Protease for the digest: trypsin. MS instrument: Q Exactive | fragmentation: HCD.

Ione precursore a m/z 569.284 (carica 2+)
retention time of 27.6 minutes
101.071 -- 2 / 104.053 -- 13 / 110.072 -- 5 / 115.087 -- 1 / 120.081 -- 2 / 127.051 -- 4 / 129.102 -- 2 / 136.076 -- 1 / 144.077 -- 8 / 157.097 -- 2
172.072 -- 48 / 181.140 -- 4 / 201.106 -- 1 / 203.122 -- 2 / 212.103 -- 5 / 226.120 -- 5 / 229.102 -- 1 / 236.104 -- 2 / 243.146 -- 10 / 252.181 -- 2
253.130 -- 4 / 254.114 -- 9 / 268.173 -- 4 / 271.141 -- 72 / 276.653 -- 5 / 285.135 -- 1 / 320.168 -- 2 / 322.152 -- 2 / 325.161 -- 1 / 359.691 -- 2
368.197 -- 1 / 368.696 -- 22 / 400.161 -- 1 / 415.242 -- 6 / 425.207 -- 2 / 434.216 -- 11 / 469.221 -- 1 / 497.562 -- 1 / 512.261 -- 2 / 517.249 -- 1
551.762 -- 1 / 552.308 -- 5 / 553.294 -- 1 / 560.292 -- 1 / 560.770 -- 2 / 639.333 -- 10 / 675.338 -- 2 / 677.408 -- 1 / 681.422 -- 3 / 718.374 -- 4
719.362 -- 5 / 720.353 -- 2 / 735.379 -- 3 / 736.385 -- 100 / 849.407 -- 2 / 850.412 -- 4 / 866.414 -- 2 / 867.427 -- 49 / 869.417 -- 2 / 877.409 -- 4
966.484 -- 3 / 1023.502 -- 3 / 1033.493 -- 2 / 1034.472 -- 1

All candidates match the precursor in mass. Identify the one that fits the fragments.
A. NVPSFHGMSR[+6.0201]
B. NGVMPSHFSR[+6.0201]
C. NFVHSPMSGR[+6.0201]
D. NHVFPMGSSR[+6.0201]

Option B: NGVMPSHFSR[+6.0201].

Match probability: 99%
Identified fragments:
  181.140 y1
  268.173 y2
  415.242 y3
  639.333 y5
  320.168 y5^2
  736.385 y6
  368.696 y6^2
  867.427 y7
  434.216 y7^2
  966.484 y8
  512.261 y9^2
  172.072 b2
  271.141 b3
  718.374 y6-H2O
  719.362 y6-NH3
  359.691 y6-H2O^2
  849.407 y7-H2O
  425.207 y7-H2O^2
  253.130 b3-H2O
  254.114 b3-NH3
  144.077 a2
  243.146 a3
  560.770 parent-NH3^2
  129.102 int(GV-CO)
  157.097 int(GV)
  201.106 int(MP-CO)
  229.102 int(MP)
  285.135 int(HF)
  322.152 int(PSH)
  469.221 int(PSHF)
  104.053 M immonium
  110.072 H immonium
  120.081 F immonium